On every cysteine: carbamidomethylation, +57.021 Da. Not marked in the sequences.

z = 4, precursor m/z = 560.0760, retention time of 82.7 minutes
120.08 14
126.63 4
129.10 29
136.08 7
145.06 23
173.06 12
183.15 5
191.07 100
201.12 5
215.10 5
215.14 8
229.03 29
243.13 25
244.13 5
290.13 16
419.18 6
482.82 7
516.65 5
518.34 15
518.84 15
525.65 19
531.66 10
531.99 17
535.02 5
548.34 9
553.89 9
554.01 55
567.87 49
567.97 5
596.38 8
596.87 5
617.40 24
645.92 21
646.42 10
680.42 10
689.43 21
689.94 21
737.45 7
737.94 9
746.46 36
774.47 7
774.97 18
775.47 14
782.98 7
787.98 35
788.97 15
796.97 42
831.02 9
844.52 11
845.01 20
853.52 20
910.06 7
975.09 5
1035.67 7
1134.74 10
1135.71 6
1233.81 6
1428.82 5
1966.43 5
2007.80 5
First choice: KIKDRLPLAVVGSNTIIEVN[Deamidated]G (98%)
PTMs: deamidation on N20; Mass error: -1.9 ppm; Explained intensity: 64%; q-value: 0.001; Taxon: Homo sapiens; Residues whose order the peaks leave open: K1-L8, N20-G21
Peak annotations: 191.07 [y2 +N[Deamidated]G]; 290.13 [y3 +V]; 419.18 [y4 +E]; 482.82 [b8^2]; 1035.67 [b9 +A]; 518.34 [b9^2]; 1134.74 [b10 +V]; 567.87 [b10^2]; 1233.81 [b11 +V]; 617.40 [b11^2]; 645.92 [b12^2 +G]; 689.43 [b13^2 +S]; 746.46 [b14^2 +N]; 796.97 [b15^2 +T]; 531.66 [b15^3]; 853.52 [b16^2 +I]; 910.06 [b17^2 +I]; 173.06 [y2-18]; 680.42 [b13-18^2]; 737.45 [b14-18^2]; 737.94 [b14-17^2]; 787.98 [b15-18^2]; 844.52 [b16-18^2]; 845.01 [b16-17^2]; 145.06 [int. GS]; 215.10 [int. VN[Deamidated]]; 215.14 [int. TI]; 243.13 [int. IE]; 244.13 [int. KD]; 518.84 [b9^2 isotope]; 531.99 [b15^3 isotope]

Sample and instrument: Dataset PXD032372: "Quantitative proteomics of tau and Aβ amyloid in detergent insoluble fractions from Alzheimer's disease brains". Sample from Homo sapiens. The peptides come from proteins digested with Lys-N. Acquired on Orbitrap Eclipse with HCD.